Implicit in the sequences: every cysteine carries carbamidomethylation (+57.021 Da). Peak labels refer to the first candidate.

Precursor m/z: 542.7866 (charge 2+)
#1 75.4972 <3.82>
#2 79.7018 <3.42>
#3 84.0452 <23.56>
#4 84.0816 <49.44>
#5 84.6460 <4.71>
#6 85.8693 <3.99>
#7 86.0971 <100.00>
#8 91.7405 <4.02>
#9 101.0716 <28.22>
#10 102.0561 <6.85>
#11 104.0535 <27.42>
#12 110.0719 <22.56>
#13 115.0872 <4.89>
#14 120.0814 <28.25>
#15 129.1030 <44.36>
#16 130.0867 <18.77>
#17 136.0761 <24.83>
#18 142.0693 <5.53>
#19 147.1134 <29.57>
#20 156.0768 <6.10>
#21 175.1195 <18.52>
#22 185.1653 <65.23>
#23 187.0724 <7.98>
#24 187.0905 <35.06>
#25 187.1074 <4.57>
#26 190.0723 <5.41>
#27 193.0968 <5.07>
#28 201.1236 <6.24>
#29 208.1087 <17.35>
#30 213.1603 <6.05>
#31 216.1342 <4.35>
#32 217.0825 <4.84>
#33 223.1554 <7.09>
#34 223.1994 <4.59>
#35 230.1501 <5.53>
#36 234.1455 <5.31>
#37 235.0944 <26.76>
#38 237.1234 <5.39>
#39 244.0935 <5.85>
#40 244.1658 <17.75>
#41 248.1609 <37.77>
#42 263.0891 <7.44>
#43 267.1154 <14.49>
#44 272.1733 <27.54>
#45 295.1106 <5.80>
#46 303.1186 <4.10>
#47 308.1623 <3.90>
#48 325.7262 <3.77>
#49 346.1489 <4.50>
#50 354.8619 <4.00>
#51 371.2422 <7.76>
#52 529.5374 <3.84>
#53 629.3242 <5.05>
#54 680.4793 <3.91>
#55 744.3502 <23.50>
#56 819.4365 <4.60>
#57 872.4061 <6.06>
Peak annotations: [(175.1195, "y1"), (272.1733, "y2"), (371.2422, "y3"), (629.3242, "y5"), (744.3502, "y6"), (872.4061, "y7"), (213.1603, "b2"), (185.1653, "a2"), (84.0452, "imm E-H2O"), (86.0971, "imm L/I"), (101.0716, "imm Q"), (102.0561, "imm E")]
Candidates, best first:
1. VLQDEEVPR [0.99]
Elemental formula: C46H77N13O17
Monoisotopic mass: 1083.5560 Da
Precursor error: +2.4 ppm
Protein: FAD-dependent oxidoreductase 2 FAD-binding domain-containing protein (SMACR_03624, A0A8S8ZZ36)
Position in protein: 213-221
Measured neutral mass: 1083.559 Da
Order not fixed by the main ion series: V1-L2

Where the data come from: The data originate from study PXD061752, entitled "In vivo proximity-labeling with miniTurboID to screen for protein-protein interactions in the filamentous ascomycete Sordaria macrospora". The biological source of the sample is Sordaria macrospora. Conditions of this sample: material: mycelium, biotin affinity-enriched proteins; medium: Biomalt maize medium. Proteolysis was carried out with trypsin. Tandem mass spectra were obtained on Q Exactive HF. Processing: isotope clusters collapsed and converted to charge 1; other peaks left as measured.